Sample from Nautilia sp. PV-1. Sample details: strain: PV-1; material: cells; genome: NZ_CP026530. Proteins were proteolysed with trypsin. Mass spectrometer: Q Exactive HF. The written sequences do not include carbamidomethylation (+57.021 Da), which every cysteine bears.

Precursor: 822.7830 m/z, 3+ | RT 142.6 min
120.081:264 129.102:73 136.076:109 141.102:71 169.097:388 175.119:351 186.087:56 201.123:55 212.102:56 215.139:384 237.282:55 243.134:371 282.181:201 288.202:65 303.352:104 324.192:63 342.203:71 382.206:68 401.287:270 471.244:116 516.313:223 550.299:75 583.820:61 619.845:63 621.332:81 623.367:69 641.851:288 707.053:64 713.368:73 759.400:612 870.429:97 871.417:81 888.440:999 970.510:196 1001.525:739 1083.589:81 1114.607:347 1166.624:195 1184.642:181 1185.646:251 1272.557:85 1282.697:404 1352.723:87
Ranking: {"EIVELEKEITPAILENEDLLR": "firm"}
Chemical formula: C109H184N26O38
Theoretical neutral mass: 2465.3265 Da
Mass error: +0.3 ppm
Explained intensity: 85%
Bonds covered: 16 of 20
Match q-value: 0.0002
Protein match: Carbamoyl phosphate synthase large chain (carB, B9L7I5)
Residues whose order the peaks leave open: E1-I2, L5-E6, K7-E8, N16-E17
Fragment annotation:
m/z 141.10: int. PA-28
m/z 169.10: int. PA
m/z 175.12: y1
m/z 215.14: a2
m/z 243.13: b2
m/z 282.18: int. PAI
m/z 288.20: y2
m/z 324.19: b3-18
m/z 342.20: b3
m/z 401.29: y3
m/z 471.24: b4
m/z 516.31: y4
m/z 583.82: b10-18^2
m/z 641.85: y11^2
m/z 713.37: b6
m/z 759.40: y6
m/z 870.43: y7-18
m/z 871.42: y7-17
m/z 888.44: y7
m/z 970.51: b8
m/z 1001.53: y8
m/z 1083.59: b9
m/z 1114.61: y9
m/z 1166.62: b10-18
m/z 1184.64: b10
m/z 1185.65: y10
m/z 1282.70: y11
m/z 1352.72: b12